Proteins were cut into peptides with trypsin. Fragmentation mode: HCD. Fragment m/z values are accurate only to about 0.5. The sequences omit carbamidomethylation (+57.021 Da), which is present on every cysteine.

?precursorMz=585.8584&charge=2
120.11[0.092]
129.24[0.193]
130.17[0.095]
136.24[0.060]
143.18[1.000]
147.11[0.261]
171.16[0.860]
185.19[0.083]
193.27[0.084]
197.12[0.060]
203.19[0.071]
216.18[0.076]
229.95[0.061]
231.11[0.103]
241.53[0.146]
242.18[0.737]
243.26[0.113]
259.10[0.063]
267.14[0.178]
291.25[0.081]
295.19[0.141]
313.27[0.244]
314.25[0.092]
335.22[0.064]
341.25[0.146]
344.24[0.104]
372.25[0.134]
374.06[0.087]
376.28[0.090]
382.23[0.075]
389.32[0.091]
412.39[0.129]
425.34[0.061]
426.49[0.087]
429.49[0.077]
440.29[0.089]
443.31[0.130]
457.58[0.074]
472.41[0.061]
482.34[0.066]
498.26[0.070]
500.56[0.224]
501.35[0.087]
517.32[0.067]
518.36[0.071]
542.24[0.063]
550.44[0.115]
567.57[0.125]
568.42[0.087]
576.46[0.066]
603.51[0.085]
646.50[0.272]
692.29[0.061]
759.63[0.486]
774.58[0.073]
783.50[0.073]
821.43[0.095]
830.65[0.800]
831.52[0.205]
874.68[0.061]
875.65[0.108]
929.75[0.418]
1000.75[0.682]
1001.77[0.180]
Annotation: 129.24 = y1-H2O, 143.18 = a2, 147.11 = y1, 171.16 = b2, 242.18 = b3, 313.27 = a4, 341.25 = b4, 412.39 = b5, 517.32 = y4, 550.44 = y10++, 646.50 = y5, 759.63 = y6, 783.50 = b8, 830.65 = y7, 831.52 = y7 isotope, 929.75 = y8, 1000.75 = y9, 1001.77 = y9 isotope
Call: AVAVAIEEIKK
How sure: 0.99
PTMs: none | Chemical formula: C53H95N13O16 | Monoisotopic mass: 1169.7020 Da | Precursor error: +0.2 ppm | Taxon: Deinococcus radiodurans | Neutral mass: 1169.702 Da | Residues the ladder does not order: I9-K10